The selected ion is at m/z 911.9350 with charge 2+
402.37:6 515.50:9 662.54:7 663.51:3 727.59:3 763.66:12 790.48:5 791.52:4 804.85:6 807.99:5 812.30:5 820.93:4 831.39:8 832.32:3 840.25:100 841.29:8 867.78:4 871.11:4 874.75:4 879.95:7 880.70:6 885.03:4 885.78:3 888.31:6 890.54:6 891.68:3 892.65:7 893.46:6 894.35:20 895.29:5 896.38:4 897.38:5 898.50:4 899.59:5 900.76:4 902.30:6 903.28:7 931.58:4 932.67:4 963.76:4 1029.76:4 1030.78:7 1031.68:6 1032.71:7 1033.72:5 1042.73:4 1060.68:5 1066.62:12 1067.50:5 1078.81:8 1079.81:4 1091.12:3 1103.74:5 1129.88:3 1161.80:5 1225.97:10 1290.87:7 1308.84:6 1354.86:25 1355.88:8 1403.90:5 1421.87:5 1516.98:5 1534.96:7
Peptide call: GSPNIEM(ox)DAETFLINR
How sure: 0.99
Other possibilities: n/a
Chemical formula: C77H123N21O28S
Calculated monoisotopic mass: 1821.8567 Da
Error: -0.7 ppm
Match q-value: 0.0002
Residues whose order the peaks leave open: G1-S2, P3-I5, N15-R16
Fragment matches:
402.37 6 y3
515.50 9 y4
662.54 7 y5
663.51 3 y5 13C
727.59 3 b7-18
763.66 12 y6
790.48 5 none
791.52 4 none
804.85 6 none
807.99 5 none
812.30 5 none
820.93 4 none
831.39 8 none
832.32 3 none
840.25 100 y14^2
841.29 8 none
867.78 4 none
871.11 4 none
874.75 4 none
879.95 7 none
880.70 6 none
885.03 4 none
885.78 3 none
888.31 6 none
890.54 6 none
891.68 3 none
892.65 7 y7
893.46 6 none
894.35 20 none
895.29 5 none
896.38 4 none
897.38 5 none
898.50 4 none
899.59 5 none
900.76 4 none
902.30 6 none
903.28 7 prec-18^2
931.58 4 b9
932.67 4 none
963.76 4 y8
1029.76 4 none
1030.78 7 none
1031.68 6 none
1032.71 7 none
1033.72 5 none
1042.73 4 none
1060.68 5 none
1066.62 12 none
1067.50 5 none
1078.81 8 y9
1079.81 4 y9 13C
1091.12 3 none
1103.74 5 none
1129.88 3 none
1161.80 5 b11
1225.97 10 y10
1290.87 7 none
1308.84 6 b12
1354.86 25 y11
1355.88 8 y11 13C
1403.90 5 b13-18
1421.87 5 b13
1516.98 5 b14-18
1534.96 7 b14

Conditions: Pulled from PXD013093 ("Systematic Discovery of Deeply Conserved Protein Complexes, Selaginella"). Sample origin: Selaginella moellendorffii. The sample: run type: fraction series; material: green tissue; extract: native protein extract, size exclusion chromatography; fraction: SEC fraction 04. enzyme=trypsin. The instrument used was Orbitrap Fusion Lumos. The fragment scans are low resolution (about ±0.5 m/z).